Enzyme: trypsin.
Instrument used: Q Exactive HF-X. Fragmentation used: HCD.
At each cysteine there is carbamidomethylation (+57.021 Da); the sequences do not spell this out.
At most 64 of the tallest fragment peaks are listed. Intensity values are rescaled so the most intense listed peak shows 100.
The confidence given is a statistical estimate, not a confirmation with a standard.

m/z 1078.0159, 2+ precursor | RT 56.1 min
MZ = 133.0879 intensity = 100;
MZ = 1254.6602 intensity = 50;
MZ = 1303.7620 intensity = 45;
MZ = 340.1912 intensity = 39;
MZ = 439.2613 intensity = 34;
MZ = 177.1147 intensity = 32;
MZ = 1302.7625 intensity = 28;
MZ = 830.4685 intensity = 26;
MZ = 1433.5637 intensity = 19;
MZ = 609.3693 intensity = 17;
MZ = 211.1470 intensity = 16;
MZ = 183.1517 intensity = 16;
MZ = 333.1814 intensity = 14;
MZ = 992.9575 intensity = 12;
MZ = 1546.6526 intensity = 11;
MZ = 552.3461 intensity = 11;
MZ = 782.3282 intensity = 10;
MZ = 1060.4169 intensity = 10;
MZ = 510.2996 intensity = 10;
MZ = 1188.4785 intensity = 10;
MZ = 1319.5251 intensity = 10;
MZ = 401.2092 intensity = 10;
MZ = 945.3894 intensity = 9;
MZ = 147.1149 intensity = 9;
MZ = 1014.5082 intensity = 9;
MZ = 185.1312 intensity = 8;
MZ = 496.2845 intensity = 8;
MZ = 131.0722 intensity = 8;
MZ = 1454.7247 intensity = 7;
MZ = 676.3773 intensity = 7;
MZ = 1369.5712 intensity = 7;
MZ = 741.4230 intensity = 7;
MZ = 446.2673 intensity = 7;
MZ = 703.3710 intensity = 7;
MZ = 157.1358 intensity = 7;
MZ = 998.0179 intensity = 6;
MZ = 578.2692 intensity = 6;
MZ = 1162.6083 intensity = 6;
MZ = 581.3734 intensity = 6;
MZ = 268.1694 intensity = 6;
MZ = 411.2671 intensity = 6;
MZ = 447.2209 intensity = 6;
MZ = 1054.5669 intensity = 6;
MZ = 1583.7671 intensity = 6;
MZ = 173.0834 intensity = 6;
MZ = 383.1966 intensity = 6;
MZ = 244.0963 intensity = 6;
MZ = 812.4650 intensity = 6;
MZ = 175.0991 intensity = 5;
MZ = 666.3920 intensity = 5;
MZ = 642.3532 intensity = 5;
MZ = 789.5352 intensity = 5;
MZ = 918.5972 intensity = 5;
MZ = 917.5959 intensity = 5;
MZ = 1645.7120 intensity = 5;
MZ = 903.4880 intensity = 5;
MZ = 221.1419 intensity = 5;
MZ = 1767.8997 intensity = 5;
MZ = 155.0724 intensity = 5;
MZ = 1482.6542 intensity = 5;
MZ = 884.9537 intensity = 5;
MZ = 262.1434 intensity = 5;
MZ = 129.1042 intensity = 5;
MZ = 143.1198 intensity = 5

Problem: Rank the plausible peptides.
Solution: GIPLEVINMQDYGM[Oxidation]MNGEK (95%)

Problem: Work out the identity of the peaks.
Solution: {"y1-H2O": 129.10, "a2": 143.12, "y1": 147.11, "b3": 268.17, "y3": 333.18, "int. PLE": 340.19, "int. PLEV": 439.26, "y4": 447.22, "b5": 510.30, "int. PLEVI": 552.35, "y5": 578.27, "a6": 581.37, "b6": 609.37, "int. PLEVIN": 666.39, "y7": 782.33, "y8": 945.39, "y17++": 992.96, "y9": 1060.42, "y10": 1188.48, "y11": 1319.53, "y12-CH4SO": 1369.57, "y12": 1433.56, "y13-CH4SO": 1482.65, "y13": 1546.65, "y14": 1645.71}

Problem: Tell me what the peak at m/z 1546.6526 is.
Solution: m/z 1546.6526 is labelled y13, which refers to the last 13 residues (INMQDYGMMNGEK), charge 1+.

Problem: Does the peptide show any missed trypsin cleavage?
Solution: It has none.

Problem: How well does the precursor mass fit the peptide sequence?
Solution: The theoretical m/z is 1077.9971, which gives an error of +17.5 ppm.

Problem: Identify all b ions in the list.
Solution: b3, b5 and b6.